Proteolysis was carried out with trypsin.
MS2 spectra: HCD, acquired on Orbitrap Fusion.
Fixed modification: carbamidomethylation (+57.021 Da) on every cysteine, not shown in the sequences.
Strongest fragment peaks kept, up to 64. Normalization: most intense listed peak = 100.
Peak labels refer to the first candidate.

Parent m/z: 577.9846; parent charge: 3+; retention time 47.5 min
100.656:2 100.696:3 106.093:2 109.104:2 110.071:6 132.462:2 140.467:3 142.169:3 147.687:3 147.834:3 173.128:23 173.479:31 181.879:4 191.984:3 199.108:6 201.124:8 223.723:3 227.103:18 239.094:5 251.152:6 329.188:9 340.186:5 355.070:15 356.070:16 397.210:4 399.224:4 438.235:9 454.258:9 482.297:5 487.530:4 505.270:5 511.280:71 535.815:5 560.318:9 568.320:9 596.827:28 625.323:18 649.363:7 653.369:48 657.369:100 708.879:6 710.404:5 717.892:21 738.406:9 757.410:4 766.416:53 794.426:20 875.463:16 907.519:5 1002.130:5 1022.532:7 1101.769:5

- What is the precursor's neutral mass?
  1730.932 Da, obtained as 3 × (m/z − 1.00728).

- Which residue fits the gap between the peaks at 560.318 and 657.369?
  The gap comes to 97.051. The residue that fits is proline (P), residue mass 97.053.

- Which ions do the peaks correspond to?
  560.318	y(6)
657.369	y(7)
329.188	y(7)²⁺
794.426	y(8)
907.519	y(9)
454.258	y(9)²⁺
1022.532	y(10)
568.320	y(11)²⁺
596.827	y(12)²⁺
653.369	y(13)²⁺
717.892	y(14)²⁺
766.416	y(15)²⁺
511.280	y(15)³⁺
201.124	b(2)
710.404	b(7)
708.879	y(14)-H2O²⁺
757.410	y(15)-H2O²⁺
173.128	a(2)
199.108	internal-PE-CO
227.103	internal-PE
251.152	internal-LH
340.186	internal-IPE
397.210	internal-PELG
399.224	internal-LGLD
625.323	internal-PELGLD
110.071	immonium H

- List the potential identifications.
  SIPELGLDLHPGTLGGR (confidence 99%)